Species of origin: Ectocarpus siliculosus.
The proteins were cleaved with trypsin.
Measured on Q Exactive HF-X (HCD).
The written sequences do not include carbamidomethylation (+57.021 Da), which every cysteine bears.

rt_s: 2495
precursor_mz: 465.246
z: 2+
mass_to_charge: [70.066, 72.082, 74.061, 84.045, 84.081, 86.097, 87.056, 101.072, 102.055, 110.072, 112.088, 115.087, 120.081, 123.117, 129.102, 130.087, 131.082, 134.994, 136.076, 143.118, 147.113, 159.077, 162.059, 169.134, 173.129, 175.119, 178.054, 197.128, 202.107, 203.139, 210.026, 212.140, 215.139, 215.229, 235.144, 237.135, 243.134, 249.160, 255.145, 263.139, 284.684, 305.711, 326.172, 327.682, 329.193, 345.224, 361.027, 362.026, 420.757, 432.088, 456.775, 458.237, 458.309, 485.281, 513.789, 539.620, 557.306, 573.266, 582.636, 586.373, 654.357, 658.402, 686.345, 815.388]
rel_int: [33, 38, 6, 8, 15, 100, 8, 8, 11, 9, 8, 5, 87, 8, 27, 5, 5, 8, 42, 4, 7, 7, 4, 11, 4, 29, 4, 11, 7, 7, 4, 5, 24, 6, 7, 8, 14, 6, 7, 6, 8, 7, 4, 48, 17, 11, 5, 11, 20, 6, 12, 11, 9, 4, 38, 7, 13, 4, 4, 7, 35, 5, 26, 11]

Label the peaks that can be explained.
70.066 immonium P
72.082 immonium V
84.045 immonium E-H2O
101.072 a2
102.055 immonium E
112.088 immonium R-NH3
120.081 immonium F
175.119 y1
326.172 PVE internal
327.682 y6^2
329.193 y3
458.237 y4
557.306 y5
654.357 y6

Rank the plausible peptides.
GAFPVEPGR
How sure: 99%
Lower-ranked matches: none

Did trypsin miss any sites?
None were missed.

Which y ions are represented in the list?
y1, y3, y4, y5 and y6.

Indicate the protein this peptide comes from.
Glutathione S-transferase (GST, D8LH91), residues 131 to 139.